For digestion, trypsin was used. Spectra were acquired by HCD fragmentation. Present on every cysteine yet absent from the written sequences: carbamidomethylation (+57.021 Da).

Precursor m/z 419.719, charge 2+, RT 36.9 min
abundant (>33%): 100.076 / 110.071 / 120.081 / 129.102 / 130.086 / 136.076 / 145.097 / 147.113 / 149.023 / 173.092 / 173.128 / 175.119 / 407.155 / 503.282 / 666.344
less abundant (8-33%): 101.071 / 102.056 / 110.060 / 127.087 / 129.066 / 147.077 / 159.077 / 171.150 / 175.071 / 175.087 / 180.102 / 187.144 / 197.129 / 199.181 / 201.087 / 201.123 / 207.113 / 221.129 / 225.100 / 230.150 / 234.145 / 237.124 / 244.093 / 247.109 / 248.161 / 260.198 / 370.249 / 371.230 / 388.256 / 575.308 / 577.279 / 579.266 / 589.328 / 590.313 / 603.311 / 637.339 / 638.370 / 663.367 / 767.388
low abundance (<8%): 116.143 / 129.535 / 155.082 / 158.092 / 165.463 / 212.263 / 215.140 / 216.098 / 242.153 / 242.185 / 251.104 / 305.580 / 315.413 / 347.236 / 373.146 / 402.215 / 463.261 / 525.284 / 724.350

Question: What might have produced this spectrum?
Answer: ATYDQIK 99%

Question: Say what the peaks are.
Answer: 129.102 [y1-H2O]; 666.344 [y5]; 136.076 [Y immonium]; 145.097 [a2]; 173.092 [b2]; 147.113 [y1]; 503.282 [y4]; 130.086 [y1-NH3]; 407.155 [internal YDQ]; 260.198 [y2]; 767.388 [y6]; 101.071 [Q immonium]; 388.256 [y3]; 371.230 [y3-NH3]; 242.185 [y2-H2O]; 155.082 [b2-H2O]

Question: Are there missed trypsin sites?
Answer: Zero.

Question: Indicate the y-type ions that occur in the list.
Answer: y1, y2, y3, y4, y5 and y6.